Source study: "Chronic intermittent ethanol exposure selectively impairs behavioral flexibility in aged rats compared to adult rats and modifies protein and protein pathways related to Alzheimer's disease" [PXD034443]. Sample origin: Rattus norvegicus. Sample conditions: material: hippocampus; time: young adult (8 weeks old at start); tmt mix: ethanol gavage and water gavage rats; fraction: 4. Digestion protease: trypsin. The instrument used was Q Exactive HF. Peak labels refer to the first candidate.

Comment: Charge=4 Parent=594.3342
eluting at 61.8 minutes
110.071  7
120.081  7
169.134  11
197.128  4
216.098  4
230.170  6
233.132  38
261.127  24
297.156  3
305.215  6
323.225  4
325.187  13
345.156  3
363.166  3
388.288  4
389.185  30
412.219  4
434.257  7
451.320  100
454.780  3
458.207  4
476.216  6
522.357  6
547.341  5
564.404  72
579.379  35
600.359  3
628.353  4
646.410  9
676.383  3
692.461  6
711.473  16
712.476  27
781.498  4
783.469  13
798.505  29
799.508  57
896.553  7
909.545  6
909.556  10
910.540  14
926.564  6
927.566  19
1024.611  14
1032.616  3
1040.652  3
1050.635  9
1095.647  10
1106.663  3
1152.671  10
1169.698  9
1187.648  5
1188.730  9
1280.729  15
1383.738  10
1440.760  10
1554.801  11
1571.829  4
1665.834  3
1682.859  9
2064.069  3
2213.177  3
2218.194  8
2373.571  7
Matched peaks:
451.320 y1
579.379 y3
1280.729 b9
1024.611 b6
783.469 b4
1554.801 b12
1440.760 b11
1095.647 b7
1152.671 b8
1383.738 b10
1682.859 b13
646.410 b3
110.071 imm H
896.553 b5
434.257 b1
522.357 y2
305.215 cleaved tag
692.461 y4
547.341 b2
1665.834 b13-NH3
Peptide matches:
* [TMTpro]-EIVHIQAGQCGNQIGAK[TMTpro] [0.50]
* [TMTpro]-EIVHLQAGQCGNQIGAK[TMTpro] [0.50]
I/L variants: identical fragment masses.
Precursor neutral mass: 2373.308 Da